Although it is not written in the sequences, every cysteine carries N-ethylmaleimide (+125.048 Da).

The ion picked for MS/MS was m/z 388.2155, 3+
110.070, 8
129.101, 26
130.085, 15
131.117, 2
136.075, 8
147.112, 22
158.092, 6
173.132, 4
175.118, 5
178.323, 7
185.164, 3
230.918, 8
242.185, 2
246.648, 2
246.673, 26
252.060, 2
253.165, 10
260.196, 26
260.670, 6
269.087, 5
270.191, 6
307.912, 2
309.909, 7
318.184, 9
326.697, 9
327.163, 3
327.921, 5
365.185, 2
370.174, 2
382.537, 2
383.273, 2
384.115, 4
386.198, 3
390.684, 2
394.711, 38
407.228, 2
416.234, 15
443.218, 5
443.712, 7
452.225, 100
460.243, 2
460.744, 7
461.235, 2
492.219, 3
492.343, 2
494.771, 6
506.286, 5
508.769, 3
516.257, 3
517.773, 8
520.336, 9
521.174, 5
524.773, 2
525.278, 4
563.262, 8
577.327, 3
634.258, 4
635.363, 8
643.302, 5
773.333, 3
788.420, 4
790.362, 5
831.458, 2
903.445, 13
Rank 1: IRLHDH(+15.99)DLK
Estimated confidence: 90%
Mods: oxidation on H6
Elemental formula: C50H83N17O15
Theoretical neutral mass: 1161.6255 Da
Precursor error: -0.7 ppm
Matched intensity: 66%
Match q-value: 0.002
Fragment ions:
110.070, 8 imm. H
129.101, 26 y1-H2O
130.085, 15 y1-NH3
131.117, 2 unknown
136.075, 8 unknown
147.112, 22 y1
158.092, 6 unknown
173.132, 4 unknown
175.118, 5 unknown
178.323, 7 unknown
185.164, 3 unknown
230.918, 8 unknown
242.185, 2 y2-H2O
246.648, 2 unknown
246.673, 26 unknown
252.060, 2 unknown
253.165, 10 b2-NH3
260.196, 26 y2
260.670, 6 b4²⁺
269.087, 5 DH(+15.99) internal
270.191, 6 b2
307.912, 2 unknown
309.909, 7 unknown
318.184, 9 b5²⁺
326.697, 9 unknown
327.163, 3 unknown
327.921, 5 unknown
365.185, 2 unknown
370.174, 2 unknown
382.537, 2 prec-NH3³⁺
383.273, 2 b3
384.115, 4 DH(+15.99)D internal
386.198, 3 b6-NH3²⁺
390.684, 2 y6²⁺
394.711, 38 b6²⁺
407.228, 2 unknown
416.234, 15 unknown
443.218, 5 b7-H2O²⁺
443.712, 7 b7-NH3²⁺
452.225, 100 b7²⁺
460.243, 2 unknown
460.744, 7 unknown
461.235, 2 unknown
492.219, 3 unknown
492.343, 2 a4
494.771, 6 unknown
506.286, 5 unknown
508.769, 3 b8²⁺
516.257, 3 unknown
517.773, 8 unknown
520.336, 9 b4
521.174, 5 HDH(+15.99)D internal
524.773, 2 unknown
525.278, 4 y8²⁺
563.262, 8 unknown
577.327, 3 unknown
634.258, 4 unknown
635.363, 8 b5
643.302, 5 y5
773.333, 3 unknown
788.420, 4 b6
790.362, 5 unknown
831.458, 2 unknown
903.445, 13 b7

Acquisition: Organisms in this study: Yarrowia lipolytica and Rhodotorula toruloides. The sample: strain: IFO0880; material: cells; method: label-free data-dependent acquisition, Orbitrap Fusion Lumos. Cleavage enzyme: trypsin. MS/MS fragmentation: HCD.